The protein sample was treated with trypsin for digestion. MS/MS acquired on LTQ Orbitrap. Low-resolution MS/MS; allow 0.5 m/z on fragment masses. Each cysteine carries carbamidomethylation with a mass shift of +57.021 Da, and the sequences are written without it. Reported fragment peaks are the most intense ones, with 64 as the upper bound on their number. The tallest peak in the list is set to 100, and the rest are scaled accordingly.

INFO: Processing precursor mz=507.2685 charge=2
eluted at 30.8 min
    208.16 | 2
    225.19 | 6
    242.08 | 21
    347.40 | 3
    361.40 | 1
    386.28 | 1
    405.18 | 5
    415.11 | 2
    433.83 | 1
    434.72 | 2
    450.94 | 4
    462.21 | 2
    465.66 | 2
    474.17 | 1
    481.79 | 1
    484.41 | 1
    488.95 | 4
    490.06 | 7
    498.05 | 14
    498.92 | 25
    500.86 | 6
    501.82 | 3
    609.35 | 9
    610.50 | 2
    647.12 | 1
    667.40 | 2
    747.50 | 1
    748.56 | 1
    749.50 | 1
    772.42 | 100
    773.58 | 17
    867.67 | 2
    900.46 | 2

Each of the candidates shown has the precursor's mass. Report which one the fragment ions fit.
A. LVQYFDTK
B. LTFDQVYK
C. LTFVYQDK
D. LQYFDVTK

LQYFDVTK, candidate D. b and y ions matched: 3 for A, 3 for B, 3 for C and 11 for D.

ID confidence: 99%
Ions assigned:
225.19,b2-NH3
242.08,b2
347.40,y3
405.18,b3
450.94,y7^2+
498.05,precursor-H2O^2+
609.35,y5
610.50,y5 13C
667.40,b5
772.42,y6
773.58,y6 13C